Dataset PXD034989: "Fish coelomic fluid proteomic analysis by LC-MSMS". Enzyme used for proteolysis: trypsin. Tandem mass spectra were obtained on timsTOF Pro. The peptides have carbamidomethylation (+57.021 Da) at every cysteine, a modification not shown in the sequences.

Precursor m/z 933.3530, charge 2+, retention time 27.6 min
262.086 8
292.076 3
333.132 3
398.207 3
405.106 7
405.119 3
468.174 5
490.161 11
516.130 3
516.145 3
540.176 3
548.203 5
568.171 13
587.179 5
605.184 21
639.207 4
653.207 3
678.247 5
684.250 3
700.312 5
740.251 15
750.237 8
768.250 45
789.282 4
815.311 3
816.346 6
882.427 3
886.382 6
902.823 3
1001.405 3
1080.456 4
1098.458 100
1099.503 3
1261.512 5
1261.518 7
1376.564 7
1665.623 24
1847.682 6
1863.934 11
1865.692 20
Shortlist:
  AECEDYPDADSSESYK [0.90]
Modified residues: only the fixed ones
Molecular formula: C76H108N18O35S
Error: -1.6 ppm
Intensity explained: 76%
Bond coverage: 7 of 15
Observed mass: 1864.691 Da
Stretches of unproven order: A1-E2, C3-E4, A9-D10, S11-K16
Matched peaks: int. CED = 405.106, b4 = 490.161, int. CEDY = 568.171, b5-H2O = 587.179, b5 = 605.184, y6 = 700.312, a6 = 740.251, b6-H2O = 750.237, b6 = 768.250, y8 = 886.382, y9 = 1001.405, y10-H2O = 1080.456, y10 = 1098.458, y11 = 1261.518, y12 = 1376.564, y14 = 1665.623, prec = 1865.692